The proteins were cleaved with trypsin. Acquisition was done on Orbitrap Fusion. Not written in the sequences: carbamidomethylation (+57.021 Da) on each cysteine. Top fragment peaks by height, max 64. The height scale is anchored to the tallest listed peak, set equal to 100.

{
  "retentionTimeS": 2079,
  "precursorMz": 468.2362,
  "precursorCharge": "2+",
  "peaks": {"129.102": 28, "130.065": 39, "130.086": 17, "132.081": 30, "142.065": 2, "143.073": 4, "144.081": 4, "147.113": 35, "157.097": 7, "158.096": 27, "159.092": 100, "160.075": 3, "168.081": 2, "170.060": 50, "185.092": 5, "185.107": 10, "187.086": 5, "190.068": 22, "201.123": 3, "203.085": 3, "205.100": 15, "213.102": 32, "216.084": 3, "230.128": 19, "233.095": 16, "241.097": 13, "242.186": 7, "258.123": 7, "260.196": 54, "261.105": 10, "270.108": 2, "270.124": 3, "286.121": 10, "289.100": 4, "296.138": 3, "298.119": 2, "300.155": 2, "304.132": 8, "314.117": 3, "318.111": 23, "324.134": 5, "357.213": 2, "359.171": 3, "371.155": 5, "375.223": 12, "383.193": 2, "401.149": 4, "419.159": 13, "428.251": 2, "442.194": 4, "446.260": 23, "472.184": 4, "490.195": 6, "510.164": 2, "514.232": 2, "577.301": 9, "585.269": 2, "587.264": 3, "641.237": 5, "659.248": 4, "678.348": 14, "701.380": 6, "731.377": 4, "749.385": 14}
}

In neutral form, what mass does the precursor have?
Result 934.458 Da; calc: (m/z − 1.00728) × 2.

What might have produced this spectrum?
WATMADLK
Assignment confidence: 0.99

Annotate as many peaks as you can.
mz,ion
147.113,y1 +K
260.196,y2 +L
375.223,y3 +D
446.260,y4 +A
577.301,y5 +M
678.348,y6 +T
749.385,y7 +A
258.123,b2 +WA
359.171,b3 +T
129.102,y1-H2O
130.086,y1-NH3
242.186,y2-H2O
357.213,y3-H2O
428.251,y4-H2O
731.377,y7-H2O
230.128,a2
203.085,internal MA
205.100,internal TM-CO
233.095,internal TM
286.121,internal ATM-H2O
300.155,internal ADL
304.132,internal ATM
318.111,internal MAD
419.159,internal TMAD
159.092,immonium W